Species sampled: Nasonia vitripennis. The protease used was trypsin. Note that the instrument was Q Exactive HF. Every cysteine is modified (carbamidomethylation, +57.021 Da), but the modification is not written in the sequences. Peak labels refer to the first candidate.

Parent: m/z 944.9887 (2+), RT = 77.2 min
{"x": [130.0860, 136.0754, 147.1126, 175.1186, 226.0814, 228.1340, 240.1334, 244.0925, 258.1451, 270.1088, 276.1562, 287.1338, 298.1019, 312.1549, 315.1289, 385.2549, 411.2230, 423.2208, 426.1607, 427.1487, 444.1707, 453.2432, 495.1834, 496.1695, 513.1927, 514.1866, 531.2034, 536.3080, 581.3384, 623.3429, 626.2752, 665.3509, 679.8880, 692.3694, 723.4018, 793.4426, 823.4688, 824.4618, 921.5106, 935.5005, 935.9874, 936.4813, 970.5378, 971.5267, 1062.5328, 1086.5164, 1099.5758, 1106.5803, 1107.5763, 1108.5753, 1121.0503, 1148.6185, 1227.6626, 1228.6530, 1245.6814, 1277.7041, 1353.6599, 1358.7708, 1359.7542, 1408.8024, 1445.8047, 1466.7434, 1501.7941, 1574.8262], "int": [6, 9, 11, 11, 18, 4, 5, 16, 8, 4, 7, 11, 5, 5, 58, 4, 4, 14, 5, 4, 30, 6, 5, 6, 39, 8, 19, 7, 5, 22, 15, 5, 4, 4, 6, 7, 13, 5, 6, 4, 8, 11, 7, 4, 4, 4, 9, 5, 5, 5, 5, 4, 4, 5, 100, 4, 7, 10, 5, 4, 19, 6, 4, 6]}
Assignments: 1245.6814 [y10] | 315.1289 [b3] | 513.1927 [b5-H2O] | 444.1707 [b4] | 623.3429 [y10(2+)] | 531.2034 [b5] | 1445.8047 [y12] | 226.0814 [b2-H2O] | 244.0925 [b2] | 626.2752 [b6-H2O] | 423.2208 [y3] | 287.1338 [a3] | 147.1126 [y1] | 936.4813 [precursor-NH3(2+)] | 1358.7708 [y11] | 258.1451 [y2-H2O] | 935.9874 [precursor-H2O(2+)] | 536.3080 [y4] | 793.4426 [y6] | 1353.6599 [b12] | 276.1562 [y2] | 921.5106 [y7] | 1574.8262 [y13] | 723.4018 [y12(2+)] | 1466.7434 [b13] | 130.0860 [y1-NH3] | 453.2432 [internal-PNLQ] | 581.3384 [internal-PNLQK] | 426.1607 [b4-H2O] | 665.3509 [y5] | 1228.6530 [y10-NH3] | 298.1019 [b3-NH3] | 228.1340 [internal-NL] | 679.8880 [y11(2+)] | 427.1487 [b4-NH3] | 1148.6185 [y9] | 1227.6626 [y10-H2O]
Likeliest peptide: (ac)-SNAESLPNLQKEIFEK - near certain
Elemental formula: C83H133N21O29
Mass error: +2.7 ppm
Share of listed intensity explained: 78%
Bonds covered: 13 of 15
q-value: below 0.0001
Source protein: MYND-type domain-containing protein (100122719, A0A7M7G8F1)
Organism: Nasonia vitripennis
Precursor neutral mass: 1887.963 Da
Residues whose order the peaks leave open: S1-N2, N8-L9